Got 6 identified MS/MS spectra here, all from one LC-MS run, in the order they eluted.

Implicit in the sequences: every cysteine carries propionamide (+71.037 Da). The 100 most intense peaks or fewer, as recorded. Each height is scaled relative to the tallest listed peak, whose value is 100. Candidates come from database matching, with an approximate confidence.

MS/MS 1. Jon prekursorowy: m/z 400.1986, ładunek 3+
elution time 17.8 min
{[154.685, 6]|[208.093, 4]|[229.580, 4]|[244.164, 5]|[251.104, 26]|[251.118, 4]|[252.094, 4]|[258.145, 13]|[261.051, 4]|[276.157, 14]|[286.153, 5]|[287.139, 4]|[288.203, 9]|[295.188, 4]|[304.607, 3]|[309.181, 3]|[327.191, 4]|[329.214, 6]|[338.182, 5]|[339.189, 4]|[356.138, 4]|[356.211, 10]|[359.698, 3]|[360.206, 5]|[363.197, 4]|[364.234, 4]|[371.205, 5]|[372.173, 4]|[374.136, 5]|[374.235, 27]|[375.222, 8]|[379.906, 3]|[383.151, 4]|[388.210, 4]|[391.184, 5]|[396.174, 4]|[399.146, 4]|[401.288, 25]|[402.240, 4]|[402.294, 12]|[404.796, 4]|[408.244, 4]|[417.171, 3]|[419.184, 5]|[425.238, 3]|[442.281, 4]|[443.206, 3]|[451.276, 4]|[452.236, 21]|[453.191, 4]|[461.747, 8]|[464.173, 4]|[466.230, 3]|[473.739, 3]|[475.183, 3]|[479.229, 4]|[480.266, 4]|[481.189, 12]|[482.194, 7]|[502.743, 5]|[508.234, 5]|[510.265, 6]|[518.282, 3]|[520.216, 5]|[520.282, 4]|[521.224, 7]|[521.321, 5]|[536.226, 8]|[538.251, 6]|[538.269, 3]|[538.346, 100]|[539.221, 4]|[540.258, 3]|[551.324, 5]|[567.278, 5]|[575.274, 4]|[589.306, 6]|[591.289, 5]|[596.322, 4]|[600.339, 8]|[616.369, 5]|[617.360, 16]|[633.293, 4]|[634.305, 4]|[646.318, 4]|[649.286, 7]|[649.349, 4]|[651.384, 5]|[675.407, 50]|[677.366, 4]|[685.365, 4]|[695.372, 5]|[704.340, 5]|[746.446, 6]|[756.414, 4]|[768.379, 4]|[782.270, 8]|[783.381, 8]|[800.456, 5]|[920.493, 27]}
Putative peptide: DYCAHHLIR
Match probability: 0.90
Close rivals: none close
Modifications: only the fixed ones
Formula: C52H79N17O14S
Backbone bonds with an ion: 5 of 8
Protein's organism: Homo sapiens
Stretches of unproven order: D1-Y2, H6-L7, I8-R9
Fragment annotation: 538.346 is y4, 675.407 is y5, 920.493 is y7, 251.104 is a2, 452.236 is y7-NH3(2+), 288.203 is y2, 746.446 is y6, 521.321 is y4-NH3, 364.234 is internal-HLI, 383.151 is internal-CAH, 388.210 is internal-HHL

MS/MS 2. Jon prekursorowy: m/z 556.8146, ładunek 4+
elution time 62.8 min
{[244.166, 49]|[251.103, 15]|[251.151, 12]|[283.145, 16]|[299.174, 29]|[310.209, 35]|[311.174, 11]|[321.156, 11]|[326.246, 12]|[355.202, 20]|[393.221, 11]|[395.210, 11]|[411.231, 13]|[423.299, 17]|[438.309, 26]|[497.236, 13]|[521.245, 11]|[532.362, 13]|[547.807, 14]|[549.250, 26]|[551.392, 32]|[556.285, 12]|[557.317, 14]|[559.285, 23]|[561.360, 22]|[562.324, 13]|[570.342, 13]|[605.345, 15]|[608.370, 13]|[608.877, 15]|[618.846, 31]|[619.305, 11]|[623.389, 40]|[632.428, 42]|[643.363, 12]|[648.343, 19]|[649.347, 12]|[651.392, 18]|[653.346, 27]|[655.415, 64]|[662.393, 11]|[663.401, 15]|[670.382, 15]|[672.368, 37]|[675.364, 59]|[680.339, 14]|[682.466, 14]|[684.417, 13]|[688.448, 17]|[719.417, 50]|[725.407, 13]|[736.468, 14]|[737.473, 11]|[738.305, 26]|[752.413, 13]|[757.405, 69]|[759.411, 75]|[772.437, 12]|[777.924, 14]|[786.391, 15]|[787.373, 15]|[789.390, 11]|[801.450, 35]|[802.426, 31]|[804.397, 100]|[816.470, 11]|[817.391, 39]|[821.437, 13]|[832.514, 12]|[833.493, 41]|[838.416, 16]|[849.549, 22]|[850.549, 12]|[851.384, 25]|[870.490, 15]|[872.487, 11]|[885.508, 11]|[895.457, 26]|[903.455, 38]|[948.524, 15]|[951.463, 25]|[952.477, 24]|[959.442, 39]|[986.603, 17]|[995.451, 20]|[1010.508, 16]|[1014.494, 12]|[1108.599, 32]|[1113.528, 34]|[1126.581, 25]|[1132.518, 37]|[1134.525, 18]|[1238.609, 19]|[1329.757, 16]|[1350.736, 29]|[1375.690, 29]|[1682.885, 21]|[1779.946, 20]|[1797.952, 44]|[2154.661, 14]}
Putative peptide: NAIKPVLIHLDNHSLWEPK
Match probability: 0.99
Close rivals: none close
Modifications: none
Formula: C103H162N28O27
Backbone bonds with an ion: 11 of 18
Protein's organism: Homo sapiens
Stretches of unproven order: N1-I3, P5-V6, L10-D11, N12-H13, W16-E17, P18-K19
Fragment annotation: 759.411 is y6, 244.166 is y2, 1797.952 is y15, 623.389 is b6, 672.368 is y5, 310.209 is internal-PVL, 1375.690 is y11, 299.174 is b3, 559.285 is y4, 849.549 is b8, 1682.885 is y14-H2O, 1779.946 is y15-H2O, 355.202 is y3-H2O, 1238.609 is y10, 986.603 is b9, 1010.508 is y8, 736.468 is b7, 497.236 is y8-NH3(2+), 850.549 is b8 iso1, 832.514 is b8-NH3, 737.473 is b7 iso1

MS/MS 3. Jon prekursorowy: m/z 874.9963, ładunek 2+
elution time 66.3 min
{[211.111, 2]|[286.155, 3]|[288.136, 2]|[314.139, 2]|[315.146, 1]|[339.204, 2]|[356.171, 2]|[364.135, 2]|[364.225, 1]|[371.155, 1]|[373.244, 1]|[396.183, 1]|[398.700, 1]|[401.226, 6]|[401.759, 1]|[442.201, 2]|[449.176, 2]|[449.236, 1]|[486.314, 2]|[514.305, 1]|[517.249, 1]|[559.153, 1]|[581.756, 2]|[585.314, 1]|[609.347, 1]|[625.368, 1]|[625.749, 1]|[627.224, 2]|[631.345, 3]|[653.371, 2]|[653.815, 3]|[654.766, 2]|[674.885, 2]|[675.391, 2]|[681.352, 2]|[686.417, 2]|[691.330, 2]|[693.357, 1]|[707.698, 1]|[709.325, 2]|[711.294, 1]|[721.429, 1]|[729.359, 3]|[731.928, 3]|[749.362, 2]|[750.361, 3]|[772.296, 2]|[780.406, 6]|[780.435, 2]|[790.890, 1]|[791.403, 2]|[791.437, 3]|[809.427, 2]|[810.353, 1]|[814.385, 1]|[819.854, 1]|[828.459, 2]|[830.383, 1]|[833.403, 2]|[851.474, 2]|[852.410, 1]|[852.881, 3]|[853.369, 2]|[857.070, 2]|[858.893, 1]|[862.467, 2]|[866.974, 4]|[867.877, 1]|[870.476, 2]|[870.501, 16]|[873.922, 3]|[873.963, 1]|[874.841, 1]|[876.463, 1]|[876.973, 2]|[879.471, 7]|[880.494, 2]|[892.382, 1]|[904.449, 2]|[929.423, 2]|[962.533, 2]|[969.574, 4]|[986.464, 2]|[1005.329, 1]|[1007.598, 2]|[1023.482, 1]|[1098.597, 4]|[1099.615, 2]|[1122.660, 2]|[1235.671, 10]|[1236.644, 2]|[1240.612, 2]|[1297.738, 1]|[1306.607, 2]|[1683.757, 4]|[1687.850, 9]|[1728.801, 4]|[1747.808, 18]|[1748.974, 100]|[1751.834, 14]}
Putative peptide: CLLLHEVPTGEIVVR
Match probability: 0.90
Close rivals: none close
Modifications: only the fixed ones
Formula: C78H133N21O22S
Backbone bonds with an ion: 6 of 14
Protein's organism: Homo sapiens
Stretches of unproven order: C1-L2, P8-R15
Fragment annotation: 1748.974 is precursor, 870.501 is y8, 1235.671 is y11, 879.471 is b7, 401.226 is b3, 780.406 is b6, 1098.597 is y10, 969.574 is y9, 674.885 is y12(2+), 288.136 is b2, 851.474 is a7, 675.391 is y12(2+) iso1, 514.305 is b4

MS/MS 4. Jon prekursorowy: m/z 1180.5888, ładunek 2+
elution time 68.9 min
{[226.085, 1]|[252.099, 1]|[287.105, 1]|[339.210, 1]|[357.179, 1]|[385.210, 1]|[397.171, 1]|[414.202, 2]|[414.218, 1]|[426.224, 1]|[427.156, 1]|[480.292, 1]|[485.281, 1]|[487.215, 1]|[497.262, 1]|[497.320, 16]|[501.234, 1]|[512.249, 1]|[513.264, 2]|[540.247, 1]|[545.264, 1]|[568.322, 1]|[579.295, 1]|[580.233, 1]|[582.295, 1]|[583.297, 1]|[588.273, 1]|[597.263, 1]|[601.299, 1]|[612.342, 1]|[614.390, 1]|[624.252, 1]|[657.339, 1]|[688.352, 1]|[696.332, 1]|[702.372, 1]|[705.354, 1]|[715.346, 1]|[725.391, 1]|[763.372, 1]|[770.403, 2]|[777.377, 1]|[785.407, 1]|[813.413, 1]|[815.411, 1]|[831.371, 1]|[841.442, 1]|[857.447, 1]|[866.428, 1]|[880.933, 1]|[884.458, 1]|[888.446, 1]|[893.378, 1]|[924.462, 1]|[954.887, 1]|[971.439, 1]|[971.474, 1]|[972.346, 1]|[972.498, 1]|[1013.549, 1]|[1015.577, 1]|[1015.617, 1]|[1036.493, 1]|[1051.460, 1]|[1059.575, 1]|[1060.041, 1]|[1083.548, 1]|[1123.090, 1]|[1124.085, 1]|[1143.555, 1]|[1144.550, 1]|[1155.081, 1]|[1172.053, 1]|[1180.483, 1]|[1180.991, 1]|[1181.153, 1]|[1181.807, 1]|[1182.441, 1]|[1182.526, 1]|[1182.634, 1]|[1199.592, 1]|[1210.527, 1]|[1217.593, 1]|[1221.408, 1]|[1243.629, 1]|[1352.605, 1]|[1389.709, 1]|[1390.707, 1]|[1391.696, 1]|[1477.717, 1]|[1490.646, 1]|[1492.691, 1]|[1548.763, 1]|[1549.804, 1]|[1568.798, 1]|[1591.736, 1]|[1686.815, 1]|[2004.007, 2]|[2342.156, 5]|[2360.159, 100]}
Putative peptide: DQIGVSGGVASFVCQATGDPKPR
Match probability: 0.90
Close rivals: none close
Modifications: only the fixed ones
Formula: C100H162N30O34S
Backbone bonds with an ion: 13 of 22
Protein's organism: Homo sapiens
Stretches of unproven order: Q2-I3, G7-V9, F12-V13, C14-Q15, T17-G18, P20-R23
Fragment annotation: 2360.159 is precursor, 497.320 is y4, 2004.007 is y20, 513.264 is b5, 414.202 is b4, 770.403 is y7, 1143.555 is y10, 357.179 is b3, 1123.090 is y22(2+), 884.458 is b10, 813.413 is b9, 397.171 is b4-NH3, 924.462 is y18(2+), 841.442 is y8, 582.295 is b6-H2O, 1144.550 is y10 iso1, 1389.709 is y12, 480.292 is y4-NH3, 696.332 is b8-H2O, 880.933 is y17(2+), 1036.493 is b21-NH3(2+), 226.085 is b2-H2O, 866.428 is b10-H2O, 815.411 is y15-NH3(2+), 1199.592 is b13-H2O, 583.297 is b6-H2O iso1, 612.342 is y5, 1686.815 is y16-NH3, 1390.707 is y12 iso1, 971.474 is b11

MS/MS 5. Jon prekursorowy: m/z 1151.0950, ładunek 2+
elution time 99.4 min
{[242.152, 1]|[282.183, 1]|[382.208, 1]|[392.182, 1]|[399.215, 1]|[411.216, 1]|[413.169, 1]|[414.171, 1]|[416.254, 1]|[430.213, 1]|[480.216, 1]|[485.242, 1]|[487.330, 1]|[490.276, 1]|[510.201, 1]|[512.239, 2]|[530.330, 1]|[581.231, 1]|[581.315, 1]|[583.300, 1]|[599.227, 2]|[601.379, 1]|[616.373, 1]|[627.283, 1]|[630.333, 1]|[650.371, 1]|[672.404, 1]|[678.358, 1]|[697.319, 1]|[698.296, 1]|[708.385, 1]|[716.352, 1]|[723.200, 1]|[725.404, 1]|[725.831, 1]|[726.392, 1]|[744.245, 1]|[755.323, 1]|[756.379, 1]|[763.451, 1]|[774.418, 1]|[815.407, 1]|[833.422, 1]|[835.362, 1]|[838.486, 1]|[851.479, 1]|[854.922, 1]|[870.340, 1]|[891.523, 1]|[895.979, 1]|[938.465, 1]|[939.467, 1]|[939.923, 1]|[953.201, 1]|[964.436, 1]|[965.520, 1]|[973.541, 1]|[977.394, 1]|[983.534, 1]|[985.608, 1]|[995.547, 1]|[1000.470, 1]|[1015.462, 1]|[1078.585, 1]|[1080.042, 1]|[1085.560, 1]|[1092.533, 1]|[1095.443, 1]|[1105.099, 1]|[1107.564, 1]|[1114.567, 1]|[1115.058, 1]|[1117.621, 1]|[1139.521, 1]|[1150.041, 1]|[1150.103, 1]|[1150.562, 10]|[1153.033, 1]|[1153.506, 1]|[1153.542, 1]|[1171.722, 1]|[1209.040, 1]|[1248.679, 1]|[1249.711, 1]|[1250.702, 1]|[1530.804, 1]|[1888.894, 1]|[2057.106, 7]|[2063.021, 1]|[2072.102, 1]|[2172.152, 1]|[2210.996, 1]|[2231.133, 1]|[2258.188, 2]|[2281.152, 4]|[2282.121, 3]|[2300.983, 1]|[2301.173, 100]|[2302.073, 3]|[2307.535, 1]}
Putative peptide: (ac)-SDPAVNAQLDGIISDFEALKR
Match probability: 0.90
Close rivals: none close
Modifications: acetylation on the N-terminus
Formula: C100H161N27O35
Backbone bonds with an ion: 12 of 20
Protein's organism: Homo sapiens
Stretches of unproven order: P3-A4, N6-A7, Q8-L9, G11-I12, S14-D15, A18-R21
Fragment annotation: 2301.173 is precursor, 2057.106 is y19, 512.239 is b5, 938.465 is b9, 1078.585 is y9, 965.520 is y8, 1248.679 is y11, 413.169 is b4, 2172.152 is y20, 616.373 is y5, 939.467 is b9 iso1, 697.319 is b7, 487.330 is y4, 763.451 is y6, 414.171 is b4 iso1

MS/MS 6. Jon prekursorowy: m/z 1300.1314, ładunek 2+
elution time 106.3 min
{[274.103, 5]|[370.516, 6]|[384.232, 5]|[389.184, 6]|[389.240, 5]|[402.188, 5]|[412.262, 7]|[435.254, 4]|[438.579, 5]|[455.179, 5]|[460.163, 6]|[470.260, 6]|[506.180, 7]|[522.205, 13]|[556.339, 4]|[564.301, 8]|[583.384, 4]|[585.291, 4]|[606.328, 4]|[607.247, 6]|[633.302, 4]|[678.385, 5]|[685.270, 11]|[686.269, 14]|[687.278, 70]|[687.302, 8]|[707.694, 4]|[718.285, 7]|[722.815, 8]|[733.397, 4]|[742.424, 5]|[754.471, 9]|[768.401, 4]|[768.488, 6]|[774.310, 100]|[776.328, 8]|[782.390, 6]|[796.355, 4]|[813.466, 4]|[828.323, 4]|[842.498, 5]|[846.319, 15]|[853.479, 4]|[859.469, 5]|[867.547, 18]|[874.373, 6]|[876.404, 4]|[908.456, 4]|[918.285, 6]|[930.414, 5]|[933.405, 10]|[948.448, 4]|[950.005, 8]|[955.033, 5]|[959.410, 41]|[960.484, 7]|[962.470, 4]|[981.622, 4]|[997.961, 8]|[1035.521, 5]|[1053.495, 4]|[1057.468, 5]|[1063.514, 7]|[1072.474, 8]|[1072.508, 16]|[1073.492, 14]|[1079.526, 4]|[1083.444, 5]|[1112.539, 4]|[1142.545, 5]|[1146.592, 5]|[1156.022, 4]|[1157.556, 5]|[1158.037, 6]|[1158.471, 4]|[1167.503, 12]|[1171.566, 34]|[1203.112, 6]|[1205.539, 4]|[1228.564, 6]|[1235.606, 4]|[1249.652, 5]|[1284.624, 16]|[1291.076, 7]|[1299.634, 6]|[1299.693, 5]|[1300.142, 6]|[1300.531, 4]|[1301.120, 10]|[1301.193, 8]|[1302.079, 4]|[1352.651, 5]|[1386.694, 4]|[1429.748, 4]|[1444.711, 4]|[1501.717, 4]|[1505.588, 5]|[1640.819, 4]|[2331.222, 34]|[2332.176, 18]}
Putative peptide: (pyro)-QQFTDDQLLVLTDLLVSPCYYA
Match probability: 0.90
Close rivals: none close
Modifications: cyclisation to pyroglutamate on the N-terminus
Formula: C119H179N25O38S
Backbone bonds with an ion: 7 of 21
Protein's organism: Homo sapiens
Stretches of unproven order: Q1-Q7, T12-V16, P18-A22
Fragment annotation: 774.310 is y6, 687.278 is y5, 959.410 is b8, 1171.566 is b10, 1284.624 is b11, 1072.508 is b9, 846.319 is b7, 460.163 is internal-TDDQ, 470.260 is internal-DQLL, 828.323 is b7-H2O

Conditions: Biological source: Homo sapiens. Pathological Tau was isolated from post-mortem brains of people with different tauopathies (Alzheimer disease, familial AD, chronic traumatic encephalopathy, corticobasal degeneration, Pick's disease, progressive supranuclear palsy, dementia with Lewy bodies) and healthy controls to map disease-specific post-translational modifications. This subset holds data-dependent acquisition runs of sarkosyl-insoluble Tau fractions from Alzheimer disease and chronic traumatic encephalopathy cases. The sample: material: cerebral cortex; clinical group: chronic traumatic encephalopathy; extract: sarkosyl-insoluble fraction. The peptides result from digestion with trypsin. The data come from timsTOF Pro.